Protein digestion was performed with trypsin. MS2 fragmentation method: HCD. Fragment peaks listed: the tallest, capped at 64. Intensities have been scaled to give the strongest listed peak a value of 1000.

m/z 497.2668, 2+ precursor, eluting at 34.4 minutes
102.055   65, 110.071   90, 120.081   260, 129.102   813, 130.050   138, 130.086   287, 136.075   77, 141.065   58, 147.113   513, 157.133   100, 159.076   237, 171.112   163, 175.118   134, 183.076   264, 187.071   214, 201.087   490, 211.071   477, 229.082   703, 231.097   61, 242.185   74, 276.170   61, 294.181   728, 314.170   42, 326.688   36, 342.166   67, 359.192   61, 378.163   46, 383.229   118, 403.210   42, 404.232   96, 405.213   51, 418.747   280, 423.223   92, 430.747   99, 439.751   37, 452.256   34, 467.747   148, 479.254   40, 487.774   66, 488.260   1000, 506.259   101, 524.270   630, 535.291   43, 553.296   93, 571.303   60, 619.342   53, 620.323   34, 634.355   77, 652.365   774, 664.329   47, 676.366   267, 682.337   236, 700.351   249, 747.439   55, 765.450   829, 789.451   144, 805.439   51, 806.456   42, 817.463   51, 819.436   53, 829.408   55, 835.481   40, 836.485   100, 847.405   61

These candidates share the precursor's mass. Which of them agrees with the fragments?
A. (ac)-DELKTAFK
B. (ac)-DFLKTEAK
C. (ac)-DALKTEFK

Choose C, (ac)-DALKTEFK. Totals of matched b and y ions: 6 for A, 4 for B and 14 for C.

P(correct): 0.99
Fragment ions: p-H2O++ 488.260 | y6 765.450 | y1-H2O 129.102 | y5 652.365 | y2 294.181 | b2 229.082 | y4 524.270 | y1 147.113 | a2 201.087 | b2-H2O 211.071 | y1-NH3 130.086 | y7++ 418.747 | imm. F 120.081 | b6 700.351 | b6-H2O 682.337 | a1 130.050 | y6++ 383.229 | y4-H2O 506.259 | y7 836.485 | b5-H2O 553.296 | y3 423.223 | y5-H2O 634.355 | internal-LK 242.185 | b3 342.166 | imm. E 102.055 | internal-TE 231.097 | y2-H2O 276.170 | internal-KTE 359.192 | b5 571.303 | b7-H2O 829.408 | y6-H2O 747.439 | y3-H2O 405.213 | internal-TEF 378.163 | a3 314.170 | y5++ 326.688